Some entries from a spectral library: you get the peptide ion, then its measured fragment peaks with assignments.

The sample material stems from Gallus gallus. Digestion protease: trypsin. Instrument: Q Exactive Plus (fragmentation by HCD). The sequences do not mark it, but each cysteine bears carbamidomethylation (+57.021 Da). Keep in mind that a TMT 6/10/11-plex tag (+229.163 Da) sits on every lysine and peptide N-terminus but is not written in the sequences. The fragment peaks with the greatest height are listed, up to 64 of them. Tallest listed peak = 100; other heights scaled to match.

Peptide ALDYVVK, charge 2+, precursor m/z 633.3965
110.071 15
136.075 7 Y immonium
173.917 3
175.156 6
188.160 8
214.094 3
219.149 3
221.092 6
230.169 100 whole tag
248.181 4
273.212 18 a_1+
286.151 3
301.207 43 b_1+
376.275 69 y_1+
377.237 4
378.165 3 int(DYV)
386.296 9 a_2+
414.292 15 b_2+
475.343 39 y_2+
529.317 80 b_3+
574.414 15 y_3+
579.386 7
613.385 5
692.378 29 b_4+
733.430 7
735.433 4
737.474 47 y_4+
763.456 7 a_5+
790.437 8
791.448 40 b_5+
792.461 4
852.502 15 y_5+
890.516 19 b_6+
965.590 18 y_6+
1036.617 13
1107.644 15
1108.653 44
1110.666 31
1202.244 4
Confidence: 99%